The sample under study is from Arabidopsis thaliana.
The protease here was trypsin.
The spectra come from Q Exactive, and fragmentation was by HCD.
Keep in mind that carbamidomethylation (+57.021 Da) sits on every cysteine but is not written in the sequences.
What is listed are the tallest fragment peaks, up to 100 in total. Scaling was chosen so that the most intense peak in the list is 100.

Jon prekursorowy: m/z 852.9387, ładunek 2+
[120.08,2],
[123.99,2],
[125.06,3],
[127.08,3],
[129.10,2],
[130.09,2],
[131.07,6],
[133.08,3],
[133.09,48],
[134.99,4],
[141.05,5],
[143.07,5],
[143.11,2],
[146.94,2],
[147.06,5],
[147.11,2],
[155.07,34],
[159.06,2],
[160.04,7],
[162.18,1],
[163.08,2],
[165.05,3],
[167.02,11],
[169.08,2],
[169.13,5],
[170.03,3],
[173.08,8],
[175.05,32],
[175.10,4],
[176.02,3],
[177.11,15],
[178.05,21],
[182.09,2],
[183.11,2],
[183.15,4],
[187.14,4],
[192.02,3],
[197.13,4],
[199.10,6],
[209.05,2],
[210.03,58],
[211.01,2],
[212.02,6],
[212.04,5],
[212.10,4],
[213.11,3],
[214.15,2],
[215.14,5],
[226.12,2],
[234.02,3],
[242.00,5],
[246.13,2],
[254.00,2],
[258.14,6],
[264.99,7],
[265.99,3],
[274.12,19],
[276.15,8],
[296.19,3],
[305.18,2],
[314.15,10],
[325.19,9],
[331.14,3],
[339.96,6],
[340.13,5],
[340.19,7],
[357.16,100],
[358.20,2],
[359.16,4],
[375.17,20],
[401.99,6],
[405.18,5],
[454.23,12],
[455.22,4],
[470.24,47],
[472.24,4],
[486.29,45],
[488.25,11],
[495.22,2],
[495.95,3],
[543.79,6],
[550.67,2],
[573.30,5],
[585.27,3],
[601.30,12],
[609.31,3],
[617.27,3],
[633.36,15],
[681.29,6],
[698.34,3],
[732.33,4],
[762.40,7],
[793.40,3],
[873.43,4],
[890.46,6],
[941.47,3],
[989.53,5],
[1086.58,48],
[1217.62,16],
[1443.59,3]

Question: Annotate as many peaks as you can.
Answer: y1 +K 147.11, y2 +E 276.15, y4 +PI 486.29, y5 +F 633.36, y6 +E 762.40, y7 +Q 890.46, y8 +V 989.53, y9 +P 1086.58, y9^2 543.79, y10 +M 1217.62, y10^2 609.31, b1 +(carb)-M 175.05, b2 +V 274.12, b3 +T 375.17, b4 +L 488.25, y1-18 129.10, y1-17 130.09, y2-18 258.14, y7-17 873.43, b3-18 357.16, b4-18 470.24, b6-18 698.34, a1 147.06, a2 246.13, int. PV-28 169.13, int. TL-28 187.14, int. PV 197.13, int. TL 215.14, int. PVQ 325.19, int. PIE 340.19, int. QEF 405.18, int. PVQE 454.23, int. PVQEF 601.30, Imm-F 120.08

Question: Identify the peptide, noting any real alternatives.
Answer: (carb)-MVTLMPVQEFPIEK
Confidence: 0.90